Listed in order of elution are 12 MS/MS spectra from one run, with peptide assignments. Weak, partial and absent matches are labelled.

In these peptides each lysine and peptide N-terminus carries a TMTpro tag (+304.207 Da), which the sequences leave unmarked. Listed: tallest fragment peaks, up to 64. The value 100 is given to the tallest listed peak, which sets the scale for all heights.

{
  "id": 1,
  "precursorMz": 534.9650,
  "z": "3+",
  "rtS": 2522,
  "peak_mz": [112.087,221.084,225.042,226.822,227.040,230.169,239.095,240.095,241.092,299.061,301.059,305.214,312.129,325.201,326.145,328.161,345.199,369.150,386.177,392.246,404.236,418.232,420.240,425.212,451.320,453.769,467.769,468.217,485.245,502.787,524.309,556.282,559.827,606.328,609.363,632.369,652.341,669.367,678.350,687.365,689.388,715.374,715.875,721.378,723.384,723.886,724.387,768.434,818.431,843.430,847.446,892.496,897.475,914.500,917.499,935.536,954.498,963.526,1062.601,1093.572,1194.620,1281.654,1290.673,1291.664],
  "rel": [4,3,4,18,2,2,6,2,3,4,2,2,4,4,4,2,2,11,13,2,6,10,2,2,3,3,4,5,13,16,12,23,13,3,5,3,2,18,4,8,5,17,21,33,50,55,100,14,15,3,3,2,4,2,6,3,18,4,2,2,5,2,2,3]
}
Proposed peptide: STRGEVLAVGN(-nh3)GR
Confidence: 70%
Other candidates: none
Assigned peaks: 112.087 is imm. R-NH3, 305.214 is whole tag, 312.129 is y3-NH3, 325.201 is b3^2, 345.199 is b4-NH3^2, 369.150 is y4-NH3, 386.177 is y4, 392.246 is b1, 418.232 is b5^2, 467.769 is b6^2, 468.217 is y5-NH3, 485.245 is y5, 524.309 is b7^2, 556.282 is y6, 559.827 is b8^2, 606.328 is y12^2, 609.363 is b9^2, 632.369 is b3-NH3, 652.341 is y7-NH3, 669.367 is y7, 689.388 is b4-NH3, 768.434 is y8, 818.431 is b5-NH3, 897.475 is y9, 917.499 is b6-NH3, 954.498 is y10, 1093.572 is y11-NH3, 1194.620 is y12-NH3

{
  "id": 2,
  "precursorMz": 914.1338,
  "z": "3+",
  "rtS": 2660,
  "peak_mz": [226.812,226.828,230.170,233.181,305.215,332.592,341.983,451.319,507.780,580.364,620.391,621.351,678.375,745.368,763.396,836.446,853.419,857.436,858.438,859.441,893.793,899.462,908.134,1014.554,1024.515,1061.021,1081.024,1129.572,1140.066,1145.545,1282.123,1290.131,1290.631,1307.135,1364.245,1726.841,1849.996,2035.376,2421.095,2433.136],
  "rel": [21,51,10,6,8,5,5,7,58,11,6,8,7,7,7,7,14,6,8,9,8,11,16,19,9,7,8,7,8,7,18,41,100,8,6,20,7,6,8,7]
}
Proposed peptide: GTGTGTGSTGTGGTTIDYRDEK
Confidence: 90%
Other candidates: none
Modified residues: only the fixed ones
Matched intensity: 33%
Peptide ends: one end was not made by the enzyme
Assigned peaks: 305.215 is whole tag, 451.319 is y1, 507.780 is y5^2, 580.364 is y2, 621.351 is b4, 678.375 is b5, 836.446 is b7, 908.134 is prec-H2O^3, 1014.554 is y5, 1024.515 is b9, 1081.024 is b20^2, 1129.572 is y6, 1145.545 is b21^2, 1726.841 is b17

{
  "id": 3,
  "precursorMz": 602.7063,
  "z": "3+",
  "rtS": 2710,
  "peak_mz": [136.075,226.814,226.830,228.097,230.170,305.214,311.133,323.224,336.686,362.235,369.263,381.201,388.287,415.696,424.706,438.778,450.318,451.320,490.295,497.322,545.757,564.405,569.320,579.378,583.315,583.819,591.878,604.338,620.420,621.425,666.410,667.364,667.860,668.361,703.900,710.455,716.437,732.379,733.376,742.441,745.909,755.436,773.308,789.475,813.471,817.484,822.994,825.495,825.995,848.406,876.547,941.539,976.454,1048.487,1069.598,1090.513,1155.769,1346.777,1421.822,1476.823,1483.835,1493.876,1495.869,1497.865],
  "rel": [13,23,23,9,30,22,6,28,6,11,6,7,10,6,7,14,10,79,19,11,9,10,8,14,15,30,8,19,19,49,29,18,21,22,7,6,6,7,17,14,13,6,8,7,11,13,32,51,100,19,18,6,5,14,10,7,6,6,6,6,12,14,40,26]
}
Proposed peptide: KQQATW(kyn)K
Confidence: 40%
Other candidates: none
Assigned peaks: 305.214 is whole tag, 369.263 is b1^2, 451.320 is y1, 497.322 is b3^2, 742.441 is y3, 941.539 is y5, 1069.598 is y6

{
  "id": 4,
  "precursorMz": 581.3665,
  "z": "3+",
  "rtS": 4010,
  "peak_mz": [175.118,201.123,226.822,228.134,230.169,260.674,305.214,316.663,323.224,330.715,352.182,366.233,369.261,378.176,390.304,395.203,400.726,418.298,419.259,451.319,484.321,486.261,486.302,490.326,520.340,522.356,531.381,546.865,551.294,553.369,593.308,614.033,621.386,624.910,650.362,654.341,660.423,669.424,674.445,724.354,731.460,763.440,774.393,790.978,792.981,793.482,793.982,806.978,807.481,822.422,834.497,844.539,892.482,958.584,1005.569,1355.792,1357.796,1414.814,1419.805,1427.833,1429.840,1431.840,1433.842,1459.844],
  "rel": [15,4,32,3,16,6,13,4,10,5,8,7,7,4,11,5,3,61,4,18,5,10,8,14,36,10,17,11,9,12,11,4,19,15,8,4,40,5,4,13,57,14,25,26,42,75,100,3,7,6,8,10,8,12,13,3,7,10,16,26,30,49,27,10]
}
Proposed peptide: KLQ(deam)LVGVGYR
Confidence: 90%
Other candidates: none
Modified residues: deamidation on Q3
Matched intensity: 13%
Assigned peaks: 175.118 is y1, 305.214 is whole tag, 369.261 is b1^2, 378.176 is y3-NH3, 395.203 is y3, 490.326 is b3^2, 546.865 is b4^2, 551.294 is y5, 624.910 is b6^2, 650.362 is y6, 674.445 is b7^2, 763.440 is y7, 892.482 is y8, 1005.569 is y9

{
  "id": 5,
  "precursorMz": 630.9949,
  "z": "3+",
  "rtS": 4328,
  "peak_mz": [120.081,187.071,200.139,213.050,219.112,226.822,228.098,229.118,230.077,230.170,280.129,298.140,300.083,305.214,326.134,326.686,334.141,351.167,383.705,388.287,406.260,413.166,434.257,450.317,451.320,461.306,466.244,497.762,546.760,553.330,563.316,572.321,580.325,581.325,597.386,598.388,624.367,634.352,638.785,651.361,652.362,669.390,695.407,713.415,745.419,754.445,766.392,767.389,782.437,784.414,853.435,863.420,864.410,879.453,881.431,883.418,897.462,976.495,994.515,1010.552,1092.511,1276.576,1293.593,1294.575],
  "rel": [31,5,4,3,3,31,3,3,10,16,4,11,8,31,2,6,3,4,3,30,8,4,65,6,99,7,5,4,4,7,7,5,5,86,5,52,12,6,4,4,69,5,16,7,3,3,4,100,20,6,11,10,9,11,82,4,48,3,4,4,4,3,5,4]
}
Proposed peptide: EFADNLDSD(-h2o)FK
Confidence: 50%
Other candidates: EFADNLDS(-h2o)DFK - 35%
Too few site-determining ions to place the modification firmly.
Assigned peaks (top candidate): 120.081 is imm. F, 187.071 is internal AD, 219.112 is internal FA, 229.118 is internal LD, 230.077 is internal DN, 300.083 is internal DSD(-h2o), 305.214 is whole tag, 334.141 is internal FAD, 406.260 is a1, 413.166 is internal LDSD(-h2o), 434.257 is b1, 451.320 is y1, 553.330 is a2, 563.316 is b2-H2O, 581.325 is b2, 598.388 is y2, 624.367 is a3, 634.352 is b3-H2O, 652.362 is b3, 695.407 is y3, 767.389 is b4, 782.437 is y4, 853.435 is a5, 863.420 is b5-H2O, 864.410 is b5-NH3, 879.453 is y5-H2O, 881.431 is b5, 897.462 is y5, 994.515 is b6, 1010.552 is y6, 1092.511 is b7-NH3, 1293.593 is b9

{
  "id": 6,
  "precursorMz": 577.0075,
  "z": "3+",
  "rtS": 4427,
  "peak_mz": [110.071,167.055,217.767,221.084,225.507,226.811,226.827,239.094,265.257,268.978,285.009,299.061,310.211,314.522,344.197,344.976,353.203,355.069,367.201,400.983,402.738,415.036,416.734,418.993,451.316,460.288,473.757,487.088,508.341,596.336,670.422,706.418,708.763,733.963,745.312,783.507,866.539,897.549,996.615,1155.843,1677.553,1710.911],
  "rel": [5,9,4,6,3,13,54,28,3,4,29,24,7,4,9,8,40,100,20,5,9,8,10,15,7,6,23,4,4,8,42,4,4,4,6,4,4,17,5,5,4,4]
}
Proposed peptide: W(kyn)THVNIPLVVSR
Confidence: 90%
Other candidates: none
Modified residues: oxidation to kynurenine on W1
Matched intensity: 26%
Assigned peaks: 110.071 is imm. H, 310.211 is internal PLV, 367.201 is b3^2, 416.734 is b4^2, 460.288 is y4, 473.757 is b5^2, 596.336 is b2, 670.422 is y6, 783.507 is y7, 897.549 is y8, 996.615 is y9

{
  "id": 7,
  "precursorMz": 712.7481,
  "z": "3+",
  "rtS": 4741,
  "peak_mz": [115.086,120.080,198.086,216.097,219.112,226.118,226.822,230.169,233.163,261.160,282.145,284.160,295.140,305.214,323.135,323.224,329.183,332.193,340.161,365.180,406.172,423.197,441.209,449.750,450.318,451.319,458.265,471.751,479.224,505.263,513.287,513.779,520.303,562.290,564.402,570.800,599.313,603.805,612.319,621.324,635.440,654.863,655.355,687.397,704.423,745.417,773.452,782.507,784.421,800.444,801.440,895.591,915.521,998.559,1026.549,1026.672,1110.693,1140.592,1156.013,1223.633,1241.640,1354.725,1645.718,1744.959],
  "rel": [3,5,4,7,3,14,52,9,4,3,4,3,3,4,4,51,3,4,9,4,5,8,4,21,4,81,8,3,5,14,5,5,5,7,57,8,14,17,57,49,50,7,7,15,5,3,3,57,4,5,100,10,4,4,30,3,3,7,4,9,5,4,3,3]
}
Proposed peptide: no peptide assigned

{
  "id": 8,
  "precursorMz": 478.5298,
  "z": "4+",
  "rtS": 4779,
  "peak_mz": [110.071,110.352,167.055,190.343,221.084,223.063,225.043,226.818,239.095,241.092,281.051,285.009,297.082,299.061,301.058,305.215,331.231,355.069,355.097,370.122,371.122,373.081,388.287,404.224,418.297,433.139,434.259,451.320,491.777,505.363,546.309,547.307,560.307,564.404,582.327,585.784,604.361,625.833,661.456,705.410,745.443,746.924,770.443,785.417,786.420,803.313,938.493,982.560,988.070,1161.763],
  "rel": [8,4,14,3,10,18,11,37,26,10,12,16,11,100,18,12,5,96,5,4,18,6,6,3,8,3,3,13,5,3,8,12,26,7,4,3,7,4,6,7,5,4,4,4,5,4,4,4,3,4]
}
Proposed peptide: unassigned

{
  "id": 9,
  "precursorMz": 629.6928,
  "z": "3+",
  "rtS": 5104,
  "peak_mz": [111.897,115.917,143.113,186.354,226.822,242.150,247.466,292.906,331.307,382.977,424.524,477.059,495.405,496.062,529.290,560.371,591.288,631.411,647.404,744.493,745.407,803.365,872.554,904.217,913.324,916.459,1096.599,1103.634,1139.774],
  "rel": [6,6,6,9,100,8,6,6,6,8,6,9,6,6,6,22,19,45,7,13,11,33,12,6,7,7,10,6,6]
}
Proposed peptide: AIAALQVLPDTPW(diox)R
Confidence: 85%
Other candidates: none
Modified residues: dioxidation on W13
Matched intensity: 38%
Assigned peaks: 560.371 is b3, 591.288 is y4, 631.411 is b4, 744.493 is b5, 803.365 is y6, 872.554 is b6, 916.459 is y7

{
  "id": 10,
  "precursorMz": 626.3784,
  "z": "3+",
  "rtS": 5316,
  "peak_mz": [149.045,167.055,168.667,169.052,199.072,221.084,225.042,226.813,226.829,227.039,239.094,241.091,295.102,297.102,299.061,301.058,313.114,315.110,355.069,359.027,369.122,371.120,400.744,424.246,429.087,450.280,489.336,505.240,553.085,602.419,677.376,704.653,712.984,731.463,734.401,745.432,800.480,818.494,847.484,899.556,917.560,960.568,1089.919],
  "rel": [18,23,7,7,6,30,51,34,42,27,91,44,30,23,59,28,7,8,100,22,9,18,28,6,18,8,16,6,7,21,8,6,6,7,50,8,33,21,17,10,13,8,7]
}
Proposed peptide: IALESVLLGD(-h2o)KE
Confidence: 65%
Other candidates: IALESVLLGDKE(-h2o) - 25%
Too few site-determining ions to place the modification firmly.
Assigned peaks (top candidate): 424.246 is y5^2, 489.336 is b2, 602.419 is b3, 677.376 is y3, 731.463 is b4, 734.401 is y4, 800.480 is b5-H2O, 818.494 is b5, 847.484 is y5, 899.556 is b6-H2O, 917.560 is b6, 960.568 is y6

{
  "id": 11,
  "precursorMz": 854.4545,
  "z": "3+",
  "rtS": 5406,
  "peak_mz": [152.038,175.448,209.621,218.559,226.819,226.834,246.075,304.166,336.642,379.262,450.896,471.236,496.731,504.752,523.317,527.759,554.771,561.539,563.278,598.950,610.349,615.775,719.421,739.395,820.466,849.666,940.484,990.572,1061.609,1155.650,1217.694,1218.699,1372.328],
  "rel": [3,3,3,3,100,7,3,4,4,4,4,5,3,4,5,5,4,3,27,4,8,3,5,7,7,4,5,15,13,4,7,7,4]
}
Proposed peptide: FASENSNAAFGVAGITFGLGGLR via the M+1 peak
Confidence: 90%
Other candidates: none
Modified residues: only the fixed ones
Matched intensity: 28%
Assigned peaks: 304.166 is internal FGV, 523.317 is b2, 610.349 is b3, 719.421 is y7, 739.395 is b4, 820.466 is y8, 940.484 is b6, 990.572 is y10, 1061.609 is y11, 1217.694 is y13, 1218.699 is y13 13C

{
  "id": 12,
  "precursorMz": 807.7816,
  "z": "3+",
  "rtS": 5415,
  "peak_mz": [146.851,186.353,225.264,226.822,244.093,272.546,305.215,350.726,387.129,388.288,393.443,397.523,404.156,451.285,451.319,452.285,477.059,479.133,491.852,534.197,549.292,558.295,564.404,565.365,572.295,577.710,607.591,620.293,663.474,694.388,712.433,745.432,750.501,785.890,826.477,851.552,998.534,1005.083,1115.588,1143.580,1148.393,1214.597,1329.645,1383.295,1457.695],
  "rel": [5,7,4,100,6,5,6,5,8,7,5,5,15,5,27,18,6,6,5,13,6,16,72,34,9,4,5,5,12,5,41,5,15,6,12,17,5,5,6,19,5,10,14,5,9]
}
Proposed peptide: FLFNN(-nh3)GYADQITSVLK
Confidence: 70%
Other candidates: none
Assigned peaks: 244.093 is internal DQ, 305.215 is whole tag, 451.319 is y1, 452.285 is b1, 564.404 is y2, 565.365 is b2, 663.474 is y3, 712.433 is b3, 750.501 is y4, 826.477 is b4, 851.552 is y5, 1115.588 is a7, 1143.580 is b7, 1329.645 is b9, 1457.695 is b10

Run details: The proteins were cleaved with trypsin. Which instrument? Orbitrap Fusion Lumos.